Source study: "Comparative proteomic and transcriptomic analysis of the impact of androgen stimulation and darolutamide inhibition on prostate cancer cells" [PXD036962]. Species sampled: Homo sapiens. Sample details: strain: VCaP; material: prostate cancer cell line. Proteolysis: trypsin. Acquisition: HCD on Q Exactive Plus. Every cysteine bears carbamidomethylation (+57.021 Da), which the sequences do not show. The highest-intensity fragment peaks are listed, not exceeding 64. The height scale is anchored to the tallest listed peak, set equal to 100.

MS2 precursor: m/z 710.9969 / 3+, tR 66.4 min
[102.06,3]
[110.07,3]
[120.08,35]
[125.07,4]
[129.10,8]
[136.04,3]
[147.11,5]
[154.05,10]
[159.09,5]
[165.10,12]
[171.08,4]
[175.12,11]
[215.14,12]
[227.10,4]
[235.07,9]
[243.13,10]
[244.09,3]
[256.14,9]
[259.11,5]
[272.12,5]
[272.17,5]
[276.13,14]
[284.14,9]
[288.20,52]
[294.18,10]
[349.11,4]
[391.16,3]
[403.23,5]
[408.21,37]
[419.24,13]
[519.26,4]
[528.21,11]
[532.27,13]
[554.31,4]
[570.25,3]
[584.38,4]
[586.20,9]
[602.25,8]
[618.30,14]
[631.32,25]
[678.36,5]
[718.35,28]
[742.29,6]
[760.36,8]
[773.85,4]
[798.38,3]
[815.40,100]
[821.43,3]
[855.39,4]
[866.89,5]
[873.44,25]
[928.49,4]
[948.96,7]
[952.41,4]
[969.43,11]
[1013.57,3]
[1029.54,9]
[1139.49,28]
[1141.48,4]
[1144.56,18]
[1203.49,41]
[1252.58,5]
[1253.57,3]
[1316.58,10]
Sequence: SM[+15.9949]NLRPEEDDIPWEDLR (secure)
Calculated monoisotopic mass: 2129.9688 Da | Explained intensity: 58% | Bond coverage: 10 of 16 | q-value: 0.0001 | From protein: N-alpha-acetyltransferase 25, NatB auxiliary subunit (NAA25, Q14CX7) | Stretches of unproven order: S1-M2, L4-R5, P6-D10
Ion assignments: E immonium 102.06 | W immonium 159.09 | b_2-CH4SO 171.08 | y_1 175.12 | internal-PE 227.10 | b_2 235.07 | internal-PW-CO 256.14 | internal-PW 284.14 | y_2 288.20 | b_3 349.11 | y_3 403.23 | y_6^2 408.21 | internal-PWED 528.21 | y_4 532.27 | internal-PEEDD 586.20 | b_10^2 602.25 | b_5 618.30 | y_5 718.35 | y_6-NH3 798.38 | y_6 815.40 | y_7 928.49 | y_15^2 948.96 | b_10-CH4SO 1139.49 | b_10 1203.49 | b_11-CH4SO 1252.58 | b_11 1316.58